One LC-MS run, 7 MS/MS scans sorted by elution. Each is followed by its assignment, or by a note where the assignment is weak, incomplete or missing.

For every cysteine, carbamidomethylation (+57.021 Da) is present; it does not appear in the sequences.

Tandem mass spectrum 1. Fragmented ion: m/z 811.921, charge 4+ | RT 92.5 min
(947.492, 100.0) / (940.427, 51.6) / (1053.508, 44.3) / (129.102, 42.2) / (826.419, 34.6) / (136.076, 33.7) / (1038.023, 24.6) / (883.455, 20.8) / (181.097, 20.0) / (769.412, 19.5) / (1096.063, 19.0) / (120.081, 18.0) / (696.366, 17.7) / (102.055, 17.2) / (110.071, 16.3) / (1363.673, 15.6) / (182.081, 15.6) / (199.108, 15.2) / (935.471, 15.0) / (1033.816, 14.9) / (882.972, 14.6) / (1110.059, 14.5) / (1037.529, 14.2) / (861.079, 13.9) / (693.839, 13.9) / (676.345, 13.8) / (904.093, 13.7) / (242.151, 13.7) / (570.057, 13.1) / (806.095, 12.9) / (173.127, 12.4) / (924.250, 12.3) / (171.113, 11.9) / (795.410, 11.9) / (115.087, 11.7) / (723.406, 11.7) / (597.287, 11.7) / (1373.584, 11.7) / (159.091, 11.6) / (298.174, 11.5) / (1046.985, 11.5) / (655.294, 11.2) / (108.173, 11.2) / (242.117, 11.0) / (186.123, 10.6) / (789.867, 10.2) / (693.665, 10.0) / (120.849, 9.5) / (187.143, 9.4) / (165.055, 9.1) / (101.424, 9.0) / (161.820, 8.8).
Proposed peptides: {"SETGAGKHVPRAVFVDLEPTVIDEVRTGTY selected as M+1": "strong, 90%"}
Mods: none
Monoisotopic mass: 3242.6572 Da
Backbone bonds with an ion: 8 of 29
Observed mass: 3243.655 Da (M+1 peak)
Residues the ladder does not order: S1-D16, P19-V21, D23-E24, R26-T29
Identified fragments: 947.49 -> b18++, 940.43 -> y8, 1053.51 -> y9, 826.42 -> b16++, 136.08 -> imm Y, 1038.02 -> b20-NH3++, 1096.06 -> b21++, 120.08 -> imm F, 696.37 -> y6, 102.06 -> imm E, 110.07 -> imm H, 182.08 -> y1, 882.97 -> b17++, 1037.53 -> b20-H2O++, 171.11 -> int. AV, 597.29 -> y5, 298.17 -> int. PTV, 186.12 -> int. GK

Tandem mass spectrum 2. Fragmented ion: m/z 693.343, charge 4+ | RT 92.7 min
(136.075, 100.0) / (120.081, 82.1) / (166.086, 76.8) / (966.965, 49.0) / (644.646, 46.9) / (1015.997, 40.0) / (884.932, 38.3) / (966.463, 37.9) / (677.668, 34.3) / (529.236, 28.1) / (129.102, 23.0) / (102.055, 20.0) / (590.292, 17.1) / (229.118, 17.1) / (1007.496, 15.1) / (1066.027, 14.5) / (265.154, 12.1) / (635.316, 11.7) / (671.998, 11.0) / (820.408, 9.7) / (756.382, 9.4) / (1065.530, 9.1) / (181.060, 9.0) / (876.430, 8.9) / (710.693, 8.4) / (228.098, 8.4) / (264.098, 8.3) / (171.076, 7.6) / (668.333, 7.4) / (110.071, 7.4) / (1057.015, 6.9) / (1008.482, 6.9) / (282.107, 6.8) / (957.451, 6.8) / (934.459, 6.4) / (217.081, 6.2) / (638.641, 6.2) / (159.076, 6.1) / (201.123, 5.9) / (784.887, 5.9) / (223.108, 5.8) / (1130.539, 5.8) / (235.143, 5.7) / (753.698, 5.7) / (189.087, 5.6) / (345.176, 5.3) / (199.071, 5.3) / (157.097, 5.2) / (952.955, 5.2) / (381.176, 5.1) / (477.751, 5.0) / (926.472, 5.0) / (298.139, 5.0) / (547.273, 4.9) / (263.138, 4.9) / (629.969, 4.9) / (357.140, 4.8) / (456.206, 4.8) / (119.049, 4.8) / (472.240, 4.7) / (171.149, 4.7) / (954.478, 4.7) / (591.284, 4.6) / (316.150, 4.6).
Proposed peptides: {"QERDPSKIKWGDAGAEYVVESTGVF selected as M+2": "very strong, 99%"}
Mods: none
Monoisotopic mass: 2767.3453 Da
Backbone bonds with an ion: 12 of 24
Observed mass: 2769.343 Da (M+2 peak)
Residues the ladder does not order: Q1-D4, P5-I8, K9-A13, S21-G23
Identified fragments: 136.08 -> imm Y, 120.08 -> imm F, 166.09 -> y1, 966.97 -> b17++ iso1, 644.65 -> b17+++, 1016.00 -> b18++, 884.93 -> b16++, 966.46 -> b17++, 677.67 -> b18+++, 529.24 -> b4, 129.10 -> int. GV-CO, 102.06 -> imm E, 590.29 -> b16+++, 229.12 -> int. VE, 1007.50 -> b18-NH3++, 1066.03 -> b19++ iso1, 265.15 -> y2, 820.41 -> b15++, 756.38 -> b13++, 1065.53 -> b19++, 710.69 -> b19+++, 171.08 -> int. ST-H2O, 1057.02 -> b19-NH3++, 957.45 -> b17-H2O++, 217.08 -> int. ES, 159.08 -> int. TG, 201.12 -> int. VE-CO, 784.89 -> b14++, 235.14 -> int. YV-CO, 753.70 -> b20+++, 189.09 -> int. ST, 345.18 -> int. STGV, 199.07 -> int. ES-H2O, 157.10 -> int. GV, 477.75 -> b8++, 298.14 -> int. VES-H2O, 547.27 -> b15+++, 263.14 -> int. YV, 316.15 -> int. VES

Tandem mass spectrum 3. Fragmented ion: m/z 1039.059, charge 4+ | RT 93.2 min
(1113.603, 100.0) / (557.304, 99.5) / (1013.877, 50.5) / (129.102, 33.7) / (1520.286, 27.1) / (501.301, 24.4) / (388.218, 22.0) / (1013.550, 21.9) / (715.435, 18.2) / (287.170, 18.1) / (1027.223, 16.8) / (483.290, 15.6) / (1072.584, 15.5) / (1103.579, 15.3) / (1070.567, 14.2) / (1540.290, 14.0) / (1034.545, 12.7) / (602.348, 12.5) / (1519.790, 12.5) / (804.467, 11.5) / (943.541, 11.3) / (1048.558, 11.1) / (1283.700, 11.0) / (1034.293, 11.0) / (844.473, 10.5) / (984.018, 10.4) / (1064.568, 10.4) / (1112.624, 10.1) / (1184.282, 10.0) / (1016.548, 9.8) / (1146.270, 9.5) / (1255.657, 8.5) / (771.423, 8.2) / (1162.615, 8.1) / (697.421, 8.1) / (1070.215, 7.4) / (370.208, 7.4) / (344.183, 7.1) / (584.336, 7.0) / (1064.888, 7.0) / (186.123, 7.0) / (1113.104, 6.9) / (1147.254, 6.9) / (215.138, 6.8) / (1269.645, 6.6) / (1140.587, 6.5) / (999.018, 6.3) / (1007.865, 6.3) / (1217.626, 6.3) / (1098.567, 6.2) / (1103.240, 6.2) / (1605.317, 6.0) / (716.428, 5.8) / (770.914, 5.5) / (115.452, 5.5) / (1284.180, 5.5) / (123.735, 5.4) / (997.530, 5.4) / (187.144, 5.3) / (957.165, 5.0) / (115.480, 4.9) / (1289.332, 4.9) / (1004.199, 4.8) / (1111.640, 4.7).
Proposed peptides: {"TGKTITLEVEPSDTIEN(+0.98)VKAKIQDKEGIPPDQQRLIF selected as M+1": "weak, 45%", "TGKTITLEVEPSDTIENVKAKIQDKEGIPPDQQRLIF selected as M+2": "very weak, 25%", "TGKTITLEVEPSDTIENVKAKIQ(+0.98)DKEGIPPDQQRLIF selected as M+1": "very weak, 15%"}
Observed mass: 4152.207 Da (M+1 peak)
Identified fragments (first sequence): 1113.60 -> y9, 557.30 -> y9++, 1013.88 -> b28+++, 1520.29 -> b28++, 501.30 -> b5, 388.22 -> b4, 715.44 -> b7, 287.17 -> b3, 483.29 -> b5-H2O, 1072.58 -> b10, 1103.58 -> y29+++, 1070.57 -> y28+++, 1034.55 -> precursor-NH3++++, 602.35 -> b6, 804.47 -> y6, 943.54 -> b9, 1048.56 -> y18++, 1283.70 -> y11, 1034.29 -> precursor-H2O++++, 844.47 -> b8, 1064.57 -> b20++, 1112.62 -> y19++, 1184.28 -> y31+++, 1016.55 -> y8, 1255.66 -> y33+++, 697.42 -> b7-H2O, 370.21 -> b4-H2O, 344.18 -> int. TLE, 584.34 -> b6-H2O, 186.12 -> int. GK, 215.14 -> int. TI, 1605.32 -> y28++, 770.91 -> y13++, 1284.18 -> y22++, 187.14 -> int. TI-CO, 957.17 -> b26+++, 1289.33 -> y34+++

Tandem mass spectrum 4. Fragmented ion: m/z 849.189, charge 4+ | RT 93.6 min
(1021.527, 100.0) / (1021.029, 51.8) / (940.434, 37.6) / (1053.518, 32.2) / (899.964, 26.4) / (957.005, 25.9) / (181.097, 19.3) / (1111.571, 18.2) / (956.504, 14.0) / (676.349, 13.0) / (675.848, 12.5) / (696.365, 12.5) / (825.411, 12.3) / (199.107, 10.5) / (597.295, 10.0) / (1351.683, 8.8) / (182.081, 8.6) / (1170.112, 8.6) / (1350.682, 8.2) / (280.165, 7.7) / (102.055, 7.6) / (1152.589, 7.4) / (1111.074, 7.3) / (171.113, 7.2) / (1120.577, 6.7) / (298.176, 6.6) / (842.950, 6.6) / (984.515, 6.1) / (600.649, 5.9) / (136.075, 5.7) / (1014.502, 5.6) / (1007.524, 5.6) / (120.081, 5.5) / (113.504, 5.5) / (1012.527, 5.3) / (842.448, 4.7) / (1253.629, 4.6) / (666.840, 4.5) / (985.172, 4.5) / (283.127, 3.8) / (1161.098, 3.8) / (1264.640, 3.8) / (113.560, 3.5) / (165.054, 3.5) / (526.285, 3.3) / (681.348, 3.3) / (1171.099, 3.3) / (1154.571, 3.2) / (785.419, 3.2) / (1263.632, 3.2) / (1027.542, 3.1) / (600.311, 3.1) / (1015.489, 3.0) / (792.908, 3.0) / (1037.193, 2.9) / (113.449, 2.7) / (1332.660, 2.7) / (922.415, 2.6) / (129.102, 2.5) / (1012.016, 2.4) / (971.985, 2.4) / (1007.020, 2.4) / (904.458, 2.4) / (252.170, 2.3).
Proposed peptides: {"FSETGAGKHVPRAVFVDLEPTVIDEVRTGTY selected as M+3": "very strong, 99%"}
Mods: none
Monoisotopic mass: 3389.7256 Da
Backbone bonds with an ion: 15 of 30
Observed mass: 3392.727 Da (M+3 peak)
Residues the ladder does not order: F1-V10, P11-F15, R27-G29
Identified fragments: 1021.53 -> b19++ iso1, 1021.03 -> b19++, 940.43 -> y8, 1053.52 -> y9, 899.96 -> b17++, 957.01 -> b18++ iso1, 181.10 -> int. PT-H2O, 1111.57 -> b21-H2O++ iso1, 956.50 -> b18++, 676.35 -> y12++ iso1, 675.85 -> y12++, 696.37 -> y6, 825.41 -> y7, 199.11 -> int. PT, 597.30 -> y5, 1351.68 -> y12 iso1, 182.08 -> y1, 1350.68 -> y12, 280.17 -> int. PTV-H2O, 102.06 -> imm E, 1152.59 -> y10, 1111.07 -> b21-H2O++, 171.11 -> int. AV, 298.18 -> int. PTV, 842.95 -> b16++ iso1, 600.65 -> b17+++ iso1, 136.08 -> imm Y, 1014.50 -> b10, 120.08 -> imm F, 1012.53 -> b19-NH3++, 842.45 -> b16++, 1253.63 -> y11, 666.84 -> y12-H2O++, 283.13 -> y2, 1161.10 -> b22-NH3++, 526.29 -> int. PTVID, 600.31 -> b17+++, 792.91 -> b15++, 1332.66 -> y12-H2O, 922.42 -> y8-H2O, 1012.02 -> b19-H2O++

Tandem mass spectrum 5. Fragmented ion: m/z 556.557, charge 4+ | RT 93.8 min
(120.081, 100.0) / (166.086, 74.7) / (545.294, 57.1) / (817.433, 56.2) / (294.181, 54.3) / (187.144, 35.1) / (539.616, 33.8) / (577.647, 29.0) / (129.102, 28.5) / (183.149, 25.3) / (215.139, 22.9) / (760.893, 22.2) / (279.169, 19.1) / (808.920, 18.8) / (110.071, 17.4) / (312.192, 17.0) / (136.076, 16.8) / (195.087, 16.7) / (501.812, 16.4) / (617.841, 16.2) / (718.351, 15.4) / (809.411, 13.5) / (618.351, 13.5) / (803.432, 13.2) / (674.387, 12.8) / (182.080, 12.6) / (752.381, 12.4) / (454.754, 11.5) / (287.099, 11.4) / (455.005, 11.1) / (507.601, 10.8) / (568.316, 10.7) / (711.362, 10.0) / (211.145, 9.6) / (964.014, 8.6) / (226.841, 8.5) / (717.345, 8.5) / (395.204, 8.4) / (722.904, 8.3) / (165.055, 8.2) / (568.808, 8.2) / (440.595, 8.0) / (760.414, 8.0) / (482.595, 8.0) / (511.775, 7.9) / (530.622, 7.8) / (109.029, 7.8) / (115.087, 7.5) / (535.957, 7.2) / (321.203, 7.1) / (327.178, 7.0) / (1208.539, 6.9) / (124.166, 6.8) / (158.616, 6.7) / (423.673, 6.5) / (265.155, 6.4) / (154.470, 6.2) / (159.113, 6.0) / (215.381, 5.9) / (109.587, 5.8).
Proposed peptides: {"HGTVKAENGKLVIN(+0.98)GNPITIF": "strong, 95%"}
Mods: deamidation on N14
Monoisotopic mass: 2222.2059 Da
Backbone bonds with an ion: 11 of 20
Observed mass: 2222.199 Da
Residues the ladder does not order: H1-G2, T3-V4, K5-K10, N14-G15, I18-T19
Identified fragments: 120.08 -> imm F, 166.09 -> y1, 545.29 -> b16+++, 817.43 -> b16++, 294.18 -> int. PIT-H2O, 187.14 -> int. IT-CO, 577.65 -> b17+++, 183.15 -> int. PI-CO, 215.14 -> int. IT, 279.17 -> y2, 808.92 -> b16-NH3++, 110.07 -> imm H, 312.19 -> int. PIT, 195.09 -> b2, 617.84 -> b12++, 674.39 -> b13++, 287.10 -> int. N(+0.98)GN, 568.32 -> b11++, 211.15 -> int. PI, 964.01 -> b19-H2O++, 395.20 -> b4, 722.90 -> b14-H2O++, 760.41 -> b15++, 511.78 -> b10++

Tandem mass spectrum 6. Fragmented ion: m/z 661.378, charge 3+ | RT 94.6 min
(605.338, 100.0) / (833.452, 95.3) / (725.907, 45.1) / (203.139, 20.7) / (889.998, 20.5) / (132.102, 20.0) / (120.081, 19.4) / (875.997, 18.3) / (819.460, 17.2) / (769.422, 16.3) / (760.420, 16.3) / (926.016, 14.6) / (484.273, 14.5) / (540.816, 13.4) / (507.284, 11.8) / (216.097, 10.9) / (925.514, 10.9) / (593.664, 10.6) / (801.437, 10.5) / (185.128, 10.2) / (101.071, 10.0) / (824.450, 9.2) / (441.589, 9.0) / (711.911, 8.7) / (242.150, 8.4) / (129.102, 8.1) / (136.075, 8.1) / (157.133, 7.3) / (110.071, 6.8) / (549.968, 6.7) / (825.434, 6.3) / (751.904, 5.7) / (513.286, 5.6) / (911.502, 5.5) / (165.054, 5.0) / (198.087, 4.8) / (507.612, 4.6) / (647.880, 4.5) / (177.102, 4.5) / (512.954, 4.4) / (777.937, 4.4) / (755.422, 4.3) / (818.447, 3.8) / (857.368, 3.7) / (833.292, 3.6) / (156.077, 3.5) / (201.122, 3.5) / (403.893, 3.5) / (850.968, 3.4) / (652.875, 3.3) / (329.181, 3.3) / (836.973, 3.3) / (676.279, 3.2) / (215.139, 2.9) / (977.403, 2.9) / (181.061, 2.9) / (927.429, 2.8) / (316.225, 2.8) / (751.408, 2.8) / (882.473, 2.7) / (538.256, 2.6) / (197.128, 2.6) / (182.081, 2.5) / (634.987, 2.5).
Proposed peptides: {"RRNVQALEIELQSQLAL selected as M+1": "very strong, 99%"}
Mods: none
Monoisotopic mass: 1980.1116 Da
Backbone bonds with an ion: 8 of 16
Observed mass: 1981.112 Da (M+1 peak)
Residues the ladder does not order: R1-E8, L11-Q12
Identified fragments: 605.34 -> b10++, 833.45 -> b14++, 725.91 -> b12++, 203.14 -> y2, 890.00 -> b15++, 132.10 -> y1, 769.42 -> b13++, 760.42 -> b13-H2O++, 926.02 -> b16++ iso1, 484.27 -> b8++, 540.82 -> b9++, 216.10 -> int. QS, 925.51 -> b16++, 185.13 -> y2-H2O, 101.07 -> imm Q, 824.45 -> b14-H2O++, 242.15 -> int. LQ, 198.09 -> int. QS-H2O, 755.42 -> y7-NH3, 652.88 -> b11-H2O++, 329.18 -> int. LQS, 316.23 -> y3

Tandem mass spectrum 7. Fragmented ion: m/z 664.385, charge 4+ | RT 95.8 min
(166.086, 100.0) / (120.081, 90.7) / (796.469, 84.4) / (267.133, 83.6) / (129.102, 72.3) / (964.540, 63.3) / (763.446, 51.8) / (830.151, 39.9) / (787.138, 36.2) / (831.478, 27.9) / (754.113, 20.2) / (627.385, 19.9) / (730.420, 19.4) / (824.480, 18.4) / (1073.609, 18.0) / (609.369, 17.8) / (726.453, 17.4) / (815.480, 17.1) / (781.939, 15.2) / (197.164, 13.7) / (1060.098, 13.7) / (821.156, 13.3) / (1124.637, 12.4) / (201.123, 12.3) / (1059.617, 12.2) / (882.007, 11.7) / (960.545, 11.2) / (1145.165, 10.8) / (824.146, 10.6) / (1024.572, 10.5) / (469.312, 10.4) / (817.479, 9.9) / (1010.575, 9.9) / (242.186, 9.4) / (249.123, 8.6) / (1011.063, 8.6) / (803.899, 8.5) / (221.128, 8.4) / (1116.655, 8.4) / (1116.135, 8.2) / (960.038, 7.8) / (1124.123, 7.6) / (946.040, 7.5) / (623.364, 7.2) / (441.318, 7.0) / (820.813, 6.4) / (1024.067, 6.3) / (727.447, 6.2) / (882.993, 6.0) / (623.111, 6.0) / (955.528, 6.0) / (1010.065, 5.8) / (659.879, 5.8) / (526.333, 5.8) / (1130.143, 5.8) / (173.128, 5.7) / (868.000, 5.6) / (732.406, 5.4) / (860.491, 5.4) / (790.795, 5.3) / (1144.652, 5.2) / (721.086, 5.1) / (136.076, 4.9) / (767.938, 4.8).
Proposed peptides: {"KIGGIGTVPVGRVETGILRPGMVVTF selected as M+1": "strong, 90%"}
Mods: none
Monoisotopic mass: 2652.5149 Da
Backbone bonds with an ion: 9 of 25
Observed mass: 2653.511 Da (M+1 peak)
Residues the ladder does not order: K1-I2, G3-I5, P9-M22
Identified fragments: 166.09 -> y1, 120.08 -> imm F, 796.47 -> b24+++, 267.13 -> y2, 964.54 -> y18++, 763.45 -> b23+++, 830.15 -> b25+++, 627.39 -> b7, 730.42 -> b22+++, 609.37 -> b7-H2O, 726.45 -> b8, 201.12 -> int. TV, 469.31 -> b5, 242.19 -> b2, 249.12 -> y2-H2O, 441.32 -> a5, 955.53 -> y18-H2O++, 659.88 -> precursor-NH3++++, 526.33 -> b6, 173.13 -> int. TV-CO

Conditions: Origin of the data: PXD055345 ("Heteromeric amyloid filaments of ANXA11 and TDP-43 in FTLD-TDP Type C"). This sample is of Homo sapiens origin. The proteins were cleaved with chymotrypsin. Fragment spectra were generated by HCD and measured on Q Exactive Plus.